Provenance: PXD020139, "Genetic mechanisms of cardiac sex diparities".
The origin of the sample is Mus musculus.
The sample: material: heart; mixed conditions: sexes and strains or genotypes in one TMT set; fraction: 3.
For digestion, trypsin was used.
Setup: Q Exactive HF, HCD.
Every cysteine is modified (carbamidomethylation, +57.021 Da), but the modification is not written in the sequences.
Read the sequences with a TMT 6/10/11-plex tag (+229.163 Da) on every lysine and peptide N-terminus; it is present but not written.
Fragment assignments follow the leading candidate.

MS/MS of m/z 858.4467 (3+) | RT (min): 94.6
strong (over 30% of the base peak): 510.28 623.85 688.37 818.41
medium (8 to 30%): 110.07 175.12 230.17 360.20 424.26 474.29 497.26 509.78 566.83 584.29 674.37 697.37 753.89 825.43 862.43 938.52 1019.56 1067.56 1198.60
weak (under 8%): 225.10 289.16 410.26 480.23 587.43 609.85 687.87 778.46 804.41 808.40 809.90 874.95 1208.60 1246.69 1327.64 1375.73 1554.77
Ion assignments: H immonium 110.07 | y(1) 175.12 | int. SH 225.10 | intact tag 230.17 | y(2) 289.16 | y(3) 360.20 | b(3)^2+ 424.26 | y(4)-NH3 480.23 | y(4) 497.26 | b(5)^2+ 510.28 | b(6)^2+ 566.83 | y(5) 584.29 | b(1) 587.43 | b(7)^2+ 623.85 | b(8)^2+ 688.37 | y(6) 697.37 | b(9)^2+ 753.89 | y(7)-NH3 808.40 | b(10)-NH3^2+ 809.90 | b(10)^2+ 818.41 | y(7) 825.43 | b(11)^2+ 874.95 | y(8) 938.52 | b(5) 1019.56 | y(9) 1067.56 | y(10) 1198.60 | b(7) 1246.69 | y(11) 1327.64 | b(8) 1375.73 | y(13) 1554.77
Sequence: KMEGDLNEMEIQLSHANR, high
Modifications: only the fixed ones
Chemical formula: C102[13C]8H183N29[15N]2O35S2
Monoisotopic mass: 2572.3143 Da
Mass error: +1.5 ppm
Backbone bonds with an ion: 15 of 17